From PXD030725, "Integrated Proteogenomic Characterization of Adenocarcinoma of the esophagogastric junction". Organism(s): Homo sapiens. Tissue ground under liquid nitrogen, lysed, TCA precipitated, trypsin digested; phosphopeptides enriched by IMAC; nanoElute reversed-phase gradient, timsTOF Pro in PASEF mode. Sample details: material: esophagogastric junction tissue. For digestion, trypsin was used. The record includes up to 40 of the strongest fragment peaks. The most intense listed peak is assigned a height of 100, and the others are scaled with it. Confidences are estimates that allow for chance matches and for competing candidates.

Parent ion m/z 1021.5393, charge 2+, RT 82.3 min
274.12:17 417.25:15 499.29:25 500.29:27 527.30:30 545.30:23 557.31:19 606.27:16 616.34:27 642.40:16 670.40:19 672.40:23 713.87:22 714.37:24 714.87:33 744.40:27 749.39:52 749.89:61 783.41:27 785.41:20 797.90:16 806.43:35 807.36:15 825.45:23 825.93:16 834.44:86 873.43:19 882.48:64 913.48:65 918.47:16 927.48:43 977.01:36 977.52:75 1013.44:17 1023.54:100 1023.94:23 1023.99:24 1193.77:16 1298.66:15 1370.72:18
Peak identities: 545.30 = y5, 616.34 = y6 +A, 744.40 = y7 +Q, 783.41 = b7, 882.48 = b8 +V, 1298.66 = b12, 713.87 = b13++ +Q, 749.39 = b14++ +A, 834.44 = b16++ +LG, 927.48 = b17++ +W, 977.01 = b18++ +V, 825.45 = b16-H2O++, 825.93 = b16-NH3++, 918.47 = b17-H2O++, 714.37 = b13++ isotope, 714.87 = b13++ 2nd isotope, 749.89 = b14++ isotope
Best candidate: LFNHLSAVSESIQALGWVA, probability 0.90
Theoretical neutral mass: 2041.0633 Da | Mass error: +0.4 ppm | Explained intensity: 48% | Bonds covered: 8 of 18 | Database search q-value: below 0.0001 | From protein: Adenylyl cyclase-associated protein 1 (CAP1, Q01518) | Position in protein: 127-145 | Measured neutral mass: 2041.064 Da | Peptide ends: one end was not made by the enzyme | Order not fixed by the main ion series: L1-A7, S9-I12, L15-G16